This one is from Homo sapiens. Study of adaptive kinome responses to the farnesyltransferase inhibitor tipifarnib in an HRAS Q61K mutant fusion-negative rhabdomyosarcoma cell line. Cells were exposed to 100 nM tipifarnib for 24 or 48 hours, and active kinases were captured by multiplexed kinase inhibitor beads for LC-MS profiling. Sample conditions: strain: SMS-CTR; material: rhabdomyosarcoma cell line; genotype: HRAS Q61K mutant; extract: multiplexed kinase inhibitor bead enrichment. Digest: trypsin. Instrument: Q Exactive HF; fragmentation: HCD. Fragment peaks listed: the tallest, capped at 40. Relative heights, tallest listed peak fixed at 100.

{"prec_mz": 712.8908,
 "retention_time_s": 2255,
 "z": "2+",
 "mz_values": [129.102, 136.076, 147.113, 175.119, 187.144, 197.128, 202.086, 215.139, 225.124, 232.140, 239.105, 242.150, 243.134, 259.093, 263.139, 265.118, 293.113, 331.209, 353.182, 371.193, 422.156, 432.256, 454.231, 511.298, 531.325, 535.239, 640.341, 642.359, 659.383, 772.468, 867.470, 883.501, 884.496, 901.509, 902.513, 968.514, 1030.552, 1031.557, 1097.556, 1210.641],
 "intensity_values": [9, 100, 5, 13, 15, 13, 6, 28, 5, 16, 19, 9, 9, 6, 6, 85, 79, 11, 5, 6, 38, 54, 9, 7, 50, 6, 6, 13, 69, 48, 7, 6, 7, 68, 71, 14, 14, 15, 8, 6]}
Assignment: ITLETNIEHNLK (90%)
Chemical formula: C62H105N17O21 | Calculated mass: 1423.7671 Da | Matched intensity: 12% | Cleavages seen: 7 of 11 | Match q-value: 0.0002 | Taxon: Homo sapiens | Observed mass: 1423.767 Da | Cleavage: one end was not made by the enzyme | Order not fixed by the main ion series: I1-T2, N6-I7, H9-L11
Fragment ions: 147.113 y1 | 511.298 y4 | 640.341 y5 | 867.470 y7 | 968.514 y8 | 1097.556 y9 | 1210.641 y10 | 215.139 b2 | 129.102 y1-H2O | 197.128 b2-H2O | 187.144 a2